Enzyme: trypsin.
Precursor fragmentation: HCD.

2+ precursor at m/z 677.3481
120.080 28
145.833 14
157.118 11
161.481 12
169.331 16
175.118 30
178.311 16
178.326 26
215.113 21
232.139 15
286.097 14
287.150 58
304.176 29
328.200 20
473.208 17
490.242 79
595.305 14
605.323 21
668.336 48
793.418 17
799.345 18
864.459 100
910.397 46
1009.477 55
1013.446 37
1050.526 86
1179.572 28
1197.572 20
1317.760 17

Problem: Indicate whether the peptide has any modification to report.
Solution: No reportable modification.

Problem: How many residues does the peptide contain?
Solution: Peptide length = 12 residues.

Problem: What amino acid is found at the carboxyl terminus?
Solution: Arginine, symbol R.

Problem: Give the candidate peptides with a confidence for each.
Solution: FRADADYAVLGR
ID confidence: very strong, 99%

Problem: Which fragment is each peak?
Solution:
120.080: immonium F
175.118: y1
215.113: y2-NH3
232.139: y2
287.150: b2-NH3
304.176: b2
328.200: y3-NH3
473.208: b4-NH3
490.242: b4
595.305: y11-NH3++
668.336: precursor-H2O++
793.418: y7
864.459: y8
910.397: b8
1009.477: b9
1050.526: y10
1179.572: b11

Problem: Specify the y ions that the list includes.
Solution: y1, y2, y7, y8 and y10.

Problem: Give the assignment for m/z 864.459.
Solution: mz=864.459; ion=y8; description=the last 8 residues (ADYAVLGR), charge 1+